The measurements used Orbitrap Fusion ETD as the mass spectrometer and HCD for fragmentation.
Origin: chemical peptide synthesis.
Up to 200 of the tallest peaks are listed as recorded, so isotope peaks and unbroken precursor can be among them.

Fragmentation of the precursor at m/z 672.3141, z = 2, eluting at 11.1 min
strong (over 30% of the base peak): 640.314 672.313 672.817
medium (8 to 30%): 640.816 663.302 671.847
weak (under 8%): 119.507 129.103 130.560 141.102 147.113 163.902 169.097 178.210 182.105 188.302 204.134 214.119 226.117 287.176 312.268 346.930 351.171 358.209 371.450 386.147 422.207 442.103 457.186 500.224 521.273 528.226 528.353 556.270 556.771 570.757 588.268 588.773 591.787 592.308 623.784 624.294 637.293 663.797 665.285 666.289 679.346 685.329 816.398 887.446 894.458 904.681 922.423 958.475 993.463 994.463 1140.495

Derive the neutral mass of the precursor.
The neutral mass is 1342.614 Da, from (m/z − 1.00728) × 2.

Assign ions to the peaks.
y1	147.113
y2	204.134
y3	351.171
y4	422.207
y5	521.273
y6	592.308
y7	679.346
y8	816.398
y9	887.446
y10	958.475
y12^2	588.268
y13^2	623.784
b2	169.097
b3	226.117
b4	386.147
b5	457.186
b6	528.226
b7	665.285
b10	922.423
b11	993.463
b12	1140.495
b12^2	570.757
y1-H2O	129.103
y3-CH4SO	287.176
y4-CH4SO	358.209
y12-CH4SO^2	556.270
y13-CH4SO^2	591.787
a2	141.102
a6	500.224
a7	637.293
precursor-CH4SO^2	640.314
precursor-H2O^2	663.302
precursor^2	672.313
y12-CH4SO^2 iso1	556.771
y12^2 iso1	588.773
y13^2 iso1	624.294
precursor-CH4SO^2 iso1	640.816
precursor-H2O^2 iso1	663.797
b7 iso1	666.289
precursor^2 iso1	672.817
b11 iso1	994.463

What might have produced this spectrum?
PAGC(+57.02)AAHSAVAM(+15.99)GK - 0.99

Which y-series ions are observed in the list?
y1, y2, y3, y4, y5, y6, y7, y8, y9, y10, y12 and y13.

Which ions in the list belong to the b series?
b2, b3, b4, b5, b6, b7, b10, b11 and b12.